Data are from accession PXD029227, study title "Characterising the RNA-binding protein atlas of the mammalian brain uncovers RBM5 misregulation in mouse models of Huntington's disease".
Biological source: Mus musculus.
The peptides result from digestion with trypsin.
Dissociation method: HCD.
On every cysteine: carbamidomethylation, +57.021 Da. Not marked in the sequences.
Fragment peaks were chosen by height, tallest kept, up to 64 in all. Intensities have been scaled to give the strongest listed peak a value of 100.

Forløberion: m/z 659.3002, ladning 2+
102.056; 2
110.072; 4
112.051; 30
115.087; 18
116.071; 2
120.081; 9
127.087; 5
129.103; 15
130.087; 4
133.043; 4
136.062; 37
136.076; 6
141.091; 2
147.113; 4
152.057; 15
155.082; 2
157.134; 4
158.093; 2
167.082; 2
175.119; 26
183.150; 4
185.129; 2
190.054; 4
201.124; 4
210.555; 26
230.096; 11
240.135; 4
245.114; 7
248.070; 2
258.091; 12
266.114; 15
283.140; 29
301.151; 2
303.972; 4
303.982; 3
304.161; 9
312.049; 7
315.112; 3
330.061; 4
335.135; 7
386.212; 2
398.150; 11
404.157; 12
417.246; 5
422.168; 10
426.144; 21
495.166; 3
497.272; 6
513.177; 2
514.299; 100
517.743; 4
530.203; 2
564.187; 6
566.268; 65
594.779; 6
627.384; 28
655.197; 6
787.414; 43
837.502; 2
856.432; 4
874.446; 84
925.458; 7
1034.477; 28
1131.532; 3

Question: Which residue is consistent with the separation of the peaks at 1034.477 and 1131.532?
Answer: With a residue mass of 97.053, proline (P) matches the gap of 97.055.

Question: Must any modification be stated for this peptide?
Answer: No, none.

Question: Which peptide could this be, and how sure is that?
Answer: EGPCSCLPLER
Confidence: very strong, 99%

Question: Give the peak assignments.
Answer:
175.119 → y1 +R
304.161 → y2 +E
417.246 → y3 +L
514.299 → y4 +P
627.384 → y5 +L
787.414 → y6 +C
874.446 → y7 +S
1034.477 → y8 +C
517.743 → y8++
1131.532 → y9 +P
566.268 → y9++
594.779 → y10++ +G
158.093 → y1-NH3
497.272 → y4-NH3
856.432 → y7-H2O
266.114 → b3-H2O
426.144 → b4-H2O
513.177 → b5-H2O
102.056 → a1
127.087 → GP-CO internal
155.082 → GP internal
230.096 → PC-CO internal
248.070 → CS internal
258.091 → PC internal
315.112 → GPC internal
133.043 → imm. C(cam)